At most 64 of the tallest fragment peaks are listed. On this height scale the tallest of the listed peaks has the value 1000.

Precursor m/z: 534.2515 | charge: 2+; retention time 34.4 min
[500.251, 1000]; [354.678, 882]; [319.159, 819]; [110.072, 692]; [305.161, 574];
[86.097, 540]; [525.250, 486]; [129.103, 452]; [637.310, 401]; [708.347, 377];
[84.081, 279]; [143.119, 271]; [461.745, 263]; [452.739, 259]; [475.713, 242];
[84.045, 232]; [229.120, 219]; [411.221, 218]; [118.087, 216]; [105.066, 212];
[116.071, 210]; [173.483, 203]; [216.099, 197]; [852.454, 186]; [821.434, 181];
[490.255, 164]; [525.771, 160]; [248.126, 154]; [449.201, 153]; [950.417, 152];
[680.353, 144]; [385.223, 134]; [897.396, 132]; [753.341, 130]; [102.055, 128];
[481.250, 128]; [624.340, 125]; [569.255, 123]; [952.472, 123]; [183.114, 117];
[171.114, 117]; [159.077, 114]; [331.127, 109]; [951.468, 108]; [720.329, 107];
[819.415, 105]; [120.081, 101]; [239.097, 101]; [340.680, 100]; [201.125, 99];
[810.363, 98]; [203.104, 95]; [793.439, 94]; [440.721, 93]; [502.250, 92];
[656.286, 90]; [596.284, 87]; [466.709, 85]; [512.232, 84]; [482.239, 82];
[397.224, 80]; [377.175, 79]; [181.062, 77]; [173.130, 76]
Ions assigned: y5+ 512.232, y6+ 569.255, y7+ 656.286, y8+ 753.341, y8++ 377.175, y9+ 810.363, y10+ 897.396, y10++ 449.201, b2+ 171.114, a2+ 143.119, prec-H2O++ 525.250, imm L/I 86.097, imm H 110.072
Putative IDs:
#1 GLSGPSGPGHMA	very strong
PTMs: none
Theoretical neutral mass: 1066.4866 Da
Precursor error: +1.7 ppm
Bonds covered: 6 of 11
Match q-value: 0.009
Organism: Homo sapiens

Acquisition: The sample material stems from Homo sapiens. Recorded for this sample: run type: fraction series; strain: SK-N-MC expressing HLA-A*02:01; material: cells; health: Ewing sarcoma; treatment: interferon gamma; dose: 100 IU/mL; time: 24 h; extract: HLA class I peptides (bb7.2 immunoprecipitation); fraction: 1. A protease was not used on the sample before the peptides were measured. Setup: Orbitrap Fusion, HCD.